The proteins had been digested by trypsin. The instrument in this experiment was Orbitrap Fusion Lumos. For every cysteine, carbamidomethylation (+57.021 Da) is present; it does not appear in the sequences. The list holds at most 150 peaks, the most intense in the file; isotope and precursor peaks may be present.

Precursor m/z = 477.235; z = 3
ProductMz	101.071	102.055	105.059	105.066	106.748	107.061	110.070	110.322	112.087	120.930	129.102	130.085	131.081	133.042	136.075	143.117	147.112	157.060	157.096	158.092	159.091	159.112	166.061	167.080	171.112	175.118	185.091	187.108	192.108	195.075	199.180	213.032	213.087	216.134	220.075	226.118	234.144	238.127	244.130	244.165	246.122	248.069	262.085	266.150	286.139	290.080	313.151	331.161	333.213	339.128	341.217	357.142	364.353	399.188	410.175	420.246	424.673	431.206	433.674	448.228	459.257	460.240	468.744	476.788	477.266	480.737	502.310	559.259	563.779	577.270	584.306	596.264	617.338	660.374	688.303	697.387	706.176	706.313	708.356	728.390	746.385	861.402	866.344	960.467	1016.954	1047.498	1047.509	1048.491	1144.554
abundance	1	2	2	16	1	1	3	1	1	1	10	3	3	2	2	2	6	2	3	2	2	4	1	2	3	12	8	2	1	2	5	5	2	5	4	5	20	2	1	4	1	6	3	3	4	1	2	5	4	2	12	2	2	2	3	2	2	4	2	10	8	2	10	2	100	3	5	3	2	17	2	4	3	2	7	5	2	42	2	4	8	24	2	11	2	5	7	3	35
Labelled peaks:
mz,ion
101.071,imm(Q)
102.055,imm(E)
112.087,imm(R-NH3)
143.117,a2
158.092,y1-NH3
171.112,b2
175.118,y1
286.139,b3
357.142,int GDPS
399.188,int DPSV
431.206,y7²⁺
480.737,y8²⁺
502.310,y4
563.779,y10-H2O²⁺
617.338,y5
746.385,y6
861.402,y7
960.467,y8
1047.509,y9
1144.554,y10
Interpretation: IGDPSVDEDAQKR
Match probability: 0.99
Not ruled out: none found
Formula: C58H96N18O24
Theoretical neutral mass: 1428.6845 Da
Bonds covered: 9 of 12
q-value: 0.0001
Residues whose order the peaks leave open: I1-G2, A10-K12